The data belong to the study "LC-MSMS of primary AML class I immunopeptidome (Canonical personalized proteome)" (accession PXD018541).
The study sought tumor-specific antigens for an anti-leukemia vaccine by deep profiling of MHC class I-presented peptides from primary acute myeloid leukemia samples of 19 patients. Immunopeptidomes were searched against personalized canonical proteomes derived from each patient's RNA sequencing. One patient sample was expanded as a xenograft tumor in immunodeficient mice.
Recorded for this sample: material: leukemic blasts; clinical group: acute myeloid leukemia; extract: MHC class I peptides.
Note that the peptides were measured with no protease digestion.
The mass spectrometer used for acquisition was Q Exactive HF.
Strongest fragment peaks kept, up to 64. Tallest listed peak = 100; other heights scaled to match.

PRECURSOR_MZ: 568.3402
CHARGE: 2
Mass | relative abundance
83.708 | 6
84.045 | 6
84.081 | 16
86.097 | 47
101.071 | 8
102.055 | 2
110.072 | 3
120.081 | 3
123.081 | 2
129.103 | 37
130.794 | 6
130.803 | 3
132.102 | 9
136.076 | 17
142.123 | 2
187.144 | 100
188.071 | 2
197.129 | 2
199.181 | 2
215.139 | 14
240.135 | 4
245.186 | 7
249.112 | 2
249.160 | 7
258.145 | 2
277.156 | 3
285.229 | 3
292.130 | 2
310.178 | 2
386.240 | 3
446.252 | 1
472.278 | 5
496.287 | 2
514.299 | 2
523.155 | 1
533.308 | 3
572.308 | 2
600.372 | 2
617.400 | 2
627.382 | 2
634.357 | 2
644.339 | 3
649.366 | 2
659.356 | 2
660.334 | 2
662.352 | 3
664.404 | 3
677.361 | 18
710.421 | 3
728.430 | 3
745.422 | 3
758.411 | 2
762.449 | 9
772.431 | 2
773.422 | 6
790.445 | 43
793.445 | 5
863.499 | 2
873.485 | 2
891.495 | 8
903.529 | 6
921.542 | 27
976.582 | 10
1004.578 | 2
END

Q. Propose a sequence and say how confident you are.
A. {"TIKEKQYIL": "99%"}

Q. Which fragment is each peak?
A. 84.045: imm. E-H2O | 84.081: imm. K-NH3 | 86.097: imm. L/I | 101.071: imm. Q | 102.055: imm. E | 132.102: y1 | 136.076: imm. Y | 187.144: a2 | 197.129: b2-H2O | 215.139: b2 | 240.135: int. KE-H2O | 245.186: y2 | 249.160: int. YI-CO | 258.145: int. KE | 277.156: int. YI | 292.130: int. QY | 386.240: int. KEK | 446.252: b7++ | 472.278: b4 | 514.299: int. KEKQ | 533.308: int. KQYI | 600.372: b5 | 664.404: y5 | 710.421: b6-H2O | 728.430: b6 | 793.445: y6 | 863.499: a7 | 873.485: b7-H2O | 891.495: b7 | 903.529: y7-H2O | 921.542: y7 | 976.582: a8 | 1004.578: b8